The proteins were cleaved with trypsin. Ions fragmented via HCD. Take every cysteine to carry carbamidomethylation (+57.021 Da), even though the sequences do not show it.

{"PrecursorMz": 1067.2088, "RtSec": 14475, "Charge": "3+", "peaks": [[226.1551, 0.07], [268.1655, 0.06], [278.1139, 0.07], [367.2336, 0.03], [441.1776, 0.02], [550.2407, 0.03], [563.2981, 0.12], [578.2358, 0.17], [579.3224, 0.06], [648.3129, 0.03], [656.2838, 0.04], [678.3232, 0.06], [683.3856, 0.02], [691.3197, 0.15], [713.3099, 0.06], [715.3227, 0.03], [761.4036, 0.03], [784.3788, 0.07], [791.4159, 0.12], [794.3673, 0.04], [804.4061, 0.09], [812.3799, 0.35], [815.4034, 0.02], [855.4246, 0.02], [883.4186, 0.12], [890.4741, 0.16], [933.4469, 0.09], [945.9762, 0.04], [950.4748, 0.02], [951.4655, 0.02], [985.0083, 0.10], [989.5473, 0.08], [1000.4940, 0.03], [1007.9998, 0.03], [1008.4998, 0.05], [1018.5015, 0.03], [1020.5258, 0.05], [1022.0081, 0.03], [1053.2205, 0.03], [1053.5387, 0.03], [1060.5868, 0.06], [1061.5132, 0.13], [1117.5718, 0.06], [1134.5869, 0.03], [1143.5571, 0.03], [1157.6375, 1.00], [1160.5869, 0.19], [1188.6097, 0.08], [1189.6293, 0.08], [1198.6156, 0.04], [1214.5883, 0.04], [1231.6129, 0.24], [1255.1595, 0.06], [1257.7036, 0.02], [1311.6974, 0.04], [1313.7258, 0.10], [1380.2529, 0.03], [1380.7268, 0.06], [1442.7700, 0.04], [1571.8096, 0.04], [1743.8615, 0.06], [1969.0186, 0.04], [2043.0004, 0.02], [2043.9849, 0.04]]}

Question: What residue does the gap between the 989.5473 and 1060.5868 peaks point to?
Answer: Observed difference: 71.0395. Matching residue: alanine (A). Residue mass: 71.0371.

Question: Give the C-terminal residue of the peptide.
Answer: Arginine [R].

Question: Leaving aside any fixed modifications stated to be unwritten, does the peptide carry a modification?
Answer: Yes. To be listed: carbamylation on the N-terminus.

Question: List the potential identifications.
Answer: [+43.0058]-AYYHLLEQVAPKGDEEGVPAVVIDMSGLR
How sure: secure

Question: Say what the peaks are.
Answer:
226.1551	int(PK)
268.1655	int(VAP)
278.1139	b2
367.2336	int(VPAV)
441.1776	b3
550.2407	a4
563.2981	y5
578.2358	b4
579.3224	y11 2+
678.3232	y6
691.3197	b5
791.4159	y7
804.4061	b6
890.4741	y8
933.4469	b7
985.0083	y19 2+
989.5473	y9
1020.5258	y20 2+
1060.5868	y10
1061.5132	b8
1143.5571	b9-NH3
1157.6375	y11
1160.5869	b9
1198.6156	y23 2+
1214.5883	b10-NH3
1231.6129	b10
1255.1595	y24 2+
1311.6974	y25 2+
1313.7258	y13
1442.7700	y14
1571.8096	y15
1743.8615	y17
1969.0186	y19
2043.0004	b18

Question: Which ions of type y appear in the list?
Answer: y5, y6, y7, y8, y9, y10, y11, y13, y14, y15, y17, y19, y20, y23, y24 and y25.